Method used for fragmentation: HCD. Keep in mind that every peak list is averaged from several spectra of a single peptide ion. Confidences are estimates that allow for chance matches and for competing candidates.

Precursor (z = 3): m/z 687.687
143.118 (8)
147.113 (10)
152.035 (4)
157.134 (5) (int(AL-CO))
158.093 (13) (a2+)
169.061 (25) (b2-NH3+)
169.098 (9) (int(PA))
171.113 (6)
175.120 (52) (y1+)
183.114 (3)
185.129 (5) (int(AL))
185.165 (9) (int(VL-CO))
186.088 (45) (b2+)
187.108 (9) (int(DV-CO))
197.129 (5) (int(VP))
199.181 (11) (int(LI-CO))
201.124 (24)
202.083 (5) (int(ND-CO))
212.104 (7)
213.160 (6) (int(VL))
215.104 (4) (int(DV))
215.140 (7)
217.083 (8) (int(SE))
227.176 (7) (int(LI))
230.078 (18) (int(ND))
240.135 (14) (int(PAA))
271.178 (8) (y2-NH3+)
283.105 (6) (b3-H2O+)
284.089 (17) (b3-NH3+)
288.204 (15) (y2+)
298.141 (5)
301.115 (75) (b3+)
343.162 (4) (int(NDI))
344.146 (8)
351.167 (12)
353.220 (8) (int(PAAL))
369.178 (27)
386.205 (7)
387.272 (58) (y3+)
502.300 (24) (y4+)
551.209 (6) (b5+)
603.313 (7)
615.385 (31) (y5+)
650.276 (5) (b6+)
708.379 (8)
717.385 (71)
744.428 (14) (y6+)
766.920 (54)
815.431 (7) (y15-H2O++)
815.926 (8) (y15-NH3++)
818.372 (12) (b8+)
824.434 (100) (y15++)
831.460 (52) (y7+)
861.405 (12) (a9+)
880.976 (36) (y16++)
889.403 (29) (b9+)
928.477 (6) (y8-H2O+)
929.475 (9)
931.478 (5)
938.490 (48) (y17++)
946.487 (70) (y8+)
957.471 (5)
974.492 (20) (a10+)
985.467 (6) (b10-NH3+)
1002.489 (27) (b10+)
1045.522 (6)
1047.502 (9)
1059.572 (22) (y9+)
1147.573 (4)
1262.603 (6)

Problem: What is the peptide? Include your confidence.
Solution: ANDIDVPAALIDSEIDVLR plus a sodium ion in place of a proton (+21.982 Da), site not determined
Posterior probability: 99%

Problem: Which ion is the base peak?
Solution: mz=824.434; ion=y15++; description=the last 15 residues (DVPAALIDSEIDVLR), charge 2+

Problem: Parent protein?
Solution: Trigger factor (tig, P0A850), residues 297 to 315.

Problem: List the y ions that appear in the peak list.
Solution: y1, y2, y3, y4, y5, y6, y7, y8, y9, y15, y16 and y17.